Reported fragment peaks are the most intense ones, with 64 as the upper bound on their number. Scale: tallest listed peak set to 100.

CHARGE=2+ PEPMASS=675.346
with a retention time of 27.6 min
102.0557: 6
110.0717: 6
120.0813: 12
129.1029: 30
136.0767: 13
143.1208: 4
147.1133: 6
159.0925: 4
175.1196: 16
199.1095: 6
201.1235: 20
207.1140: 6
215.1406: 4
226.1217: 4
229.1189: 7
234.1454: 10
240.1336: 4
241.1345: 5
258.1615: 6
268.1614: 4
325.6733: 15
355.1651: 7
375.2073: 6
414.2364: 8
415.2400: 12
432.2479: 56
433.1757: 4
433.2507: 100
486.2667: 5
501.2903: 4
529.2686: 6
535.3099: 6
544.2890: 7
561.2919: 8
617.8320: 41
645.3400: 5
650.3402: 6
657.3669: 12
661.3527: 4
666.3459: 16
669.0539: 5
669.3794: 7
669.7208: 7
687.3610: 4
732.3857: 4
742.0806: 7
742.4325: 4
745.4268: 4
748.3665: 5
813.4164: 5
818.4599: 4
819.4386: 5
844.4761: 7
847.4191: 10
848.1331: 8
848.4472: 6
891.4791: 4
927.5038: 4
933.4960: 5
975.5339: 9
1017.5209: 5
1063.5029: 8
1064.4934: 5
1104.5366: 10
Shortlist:
#1 DLSGLVDDRFGR	very likely, 90%
Mods: none | Elemental formula: C57H92N18O20 | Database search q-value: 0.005 | Protein's organism: Acididesulfobacillus acetoxydans | Stretches of unproven order: S3-D7, R9-G11
Assigned peaks: imm(F) at 120.0813, y1 at 175.1196, a2 at 201.1235, b2 at 229.1189, b4-H2O at 355.1651, y4 at 535.3099, y10^2 at 561.2919, y11^2 at 617.8320, y5 at 650.3402, precursor-H2O^2 at 666.3459, y9-NH3 at 1017.5209, y10-NH3 at 1104.5366

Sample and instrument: Sampled organism(s): Acididesulfobacillus acetoxydans. Recorded for this sample: strain: DSM 29876; material: cells; medium: anoxic basal medium with glycerol and yeast extract; time: mid-exponential phase; treatment: sulfate as electron acceptor (20 mM sulfate). Protease: trypsin. Acquired on Orbitrap Exploris 480 with HCD.